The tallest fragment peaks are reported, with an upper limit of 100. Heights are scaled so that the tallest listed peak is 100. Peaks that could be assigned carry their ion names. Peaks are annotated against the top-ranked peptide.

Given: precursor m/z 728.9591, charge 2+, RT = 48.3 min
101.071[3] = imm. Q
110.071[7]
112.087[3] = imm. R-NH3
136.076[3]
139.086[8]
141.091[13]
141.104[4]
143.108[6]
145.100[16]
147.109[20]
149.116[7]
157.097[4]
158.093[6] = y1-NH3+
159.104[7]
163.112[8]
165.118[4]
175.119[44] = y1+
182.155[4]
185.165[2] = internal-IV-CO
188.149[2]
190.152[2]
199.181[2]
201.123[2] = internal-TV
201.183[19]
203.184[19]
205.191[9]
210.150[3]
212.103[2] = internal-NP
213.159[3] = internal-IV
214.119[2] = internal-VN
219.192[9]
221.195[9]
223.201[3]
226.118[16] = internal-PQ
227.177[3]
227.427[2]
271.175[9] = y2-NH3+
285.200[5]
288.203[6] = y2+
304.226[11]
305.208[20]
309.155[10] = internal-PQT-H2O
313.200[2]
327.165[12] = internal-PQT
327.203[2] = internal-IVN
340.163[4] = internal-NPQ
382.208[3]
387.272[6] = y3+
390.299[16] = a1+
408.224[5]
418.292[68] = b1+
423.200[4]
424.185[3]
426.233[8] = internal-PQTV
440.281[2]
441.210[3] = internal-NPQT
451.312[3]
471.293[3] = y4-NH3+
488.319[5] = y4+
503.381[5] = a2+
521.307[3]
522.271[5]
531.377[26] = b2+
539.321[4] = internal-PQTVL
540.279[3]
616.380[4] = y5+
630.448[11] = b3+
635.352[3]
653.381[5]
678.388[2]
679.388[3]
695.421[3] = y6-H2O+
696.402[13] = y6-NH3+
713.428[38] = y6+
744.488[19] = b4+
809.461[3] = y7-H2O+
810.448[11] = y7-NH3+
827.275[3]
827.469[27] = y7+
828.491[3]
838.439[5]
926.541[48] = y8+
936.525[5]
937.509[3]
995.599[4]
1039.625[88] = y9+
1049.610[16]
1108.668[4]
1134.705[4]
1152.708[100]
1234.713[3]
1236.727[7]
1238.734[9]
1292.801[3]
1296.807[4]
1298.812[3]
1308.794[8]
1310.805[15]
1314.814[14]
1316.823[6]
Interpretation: (itraq8)-IIVNPQTVLR
Probability correct: 0.99
Modifications: an iTRAQ 8-plex tag on the N-terminus
Formula: C59[13C]7H117N18[15N]O17
Bonds covered: 9 of 9
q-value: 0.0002
Precursor neutral mass: 1455.904 Da
Order not shown by the fragments: none

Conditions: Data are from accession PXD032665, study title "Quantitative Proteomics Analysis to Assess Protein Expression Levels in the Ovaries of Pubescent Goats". Organism(s): Capra hircus. The sample: strain: Anhui white goat; material: ovary; itraq mix: prepubertal and pubertal ovaries. Peptides were produced with trypsin as the protease. Note that the instrument was Q Exactive HF.